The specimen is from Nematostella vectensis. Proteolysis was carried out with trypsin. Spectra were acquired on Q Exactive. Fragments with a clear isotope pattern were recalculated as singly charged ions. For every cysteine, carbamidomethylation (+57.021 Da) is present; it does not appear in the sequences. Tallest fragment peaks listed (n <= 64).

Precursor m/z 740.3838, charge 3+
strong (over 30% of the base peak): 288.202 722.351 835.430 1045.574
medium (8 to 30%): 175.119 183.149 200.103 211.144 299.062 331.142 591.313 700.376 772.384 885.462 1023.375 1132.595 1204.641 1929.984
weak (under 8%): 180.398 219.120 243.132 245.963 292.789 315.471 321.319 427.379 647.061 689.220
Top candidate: AQMALWAIMASPLIMSTDLR, probability 99%
Modifications: none
Formula: C98H163N25O27S3
Share of listed intensity explained: 75%
From protein: Alpha-galactosidase (NEMVEDRAFT_v1g170108, A7SFR2)
Protein positions: 272-291
Organism: Nematostella vectensis
Neutral mass: 2218.130 Da
Annotation: {"175.119": "y1", "183.149": "int. PL-CO", "200.103": "b2", "211.144": "int. PL", "288.202": "y2", "331.142": "b3", "591.313": "y5", "722.351": "y6", "772.384": "b7", "835.430": "y7", "885.462": "b8", "1045.574": "y9", "1132.595": "y10"}